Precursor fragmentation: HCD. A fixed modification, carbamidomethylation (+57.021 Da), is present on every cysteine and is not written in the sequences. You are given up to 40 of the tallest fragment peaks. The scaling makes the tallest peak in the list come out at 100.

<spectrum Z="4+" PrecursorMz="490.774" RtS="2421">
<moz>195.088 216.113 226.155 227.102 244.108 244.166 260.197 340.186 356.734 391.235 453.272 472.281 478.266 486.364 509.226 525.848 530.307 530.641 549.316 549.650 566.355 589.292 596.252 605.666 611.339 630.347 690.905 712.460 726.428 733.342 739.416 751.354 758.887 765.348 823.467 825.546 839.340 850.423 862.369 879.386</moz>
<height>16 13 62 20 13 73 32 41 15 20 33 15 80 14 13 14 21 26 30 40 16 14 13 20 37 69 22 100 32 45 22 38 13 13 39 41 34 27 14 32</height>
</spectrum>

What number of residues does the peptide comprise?
18 amino acid residues.

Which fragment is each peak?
{"260.197": "y2+ +LK", "486.364": "y4+ +LL", "712.460": "y6+ +PE", "356.734": "y6++", "825.546": "y7+ +L", "525.848": "y9++ +PK", "690.905": "y12++ +SEN", "726.428": "y13++ +A", "530.307": "y14+++ +H", "823.467": "y15++ +G", "549.316": "y15+++", "611.339": "y16+++ +W", "630.347": "y17+++ +G", "509.226": "b5+", "340.186": "int(LPE)", "453.272": "int(LPEL)", "566.355": "int(PELLL)", "530.641": "y14+++ isotope", "549.650": "y15+++ isotope"}

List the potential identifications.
{"AGWGHASENPKLPELLLK": "very strong, 99%"}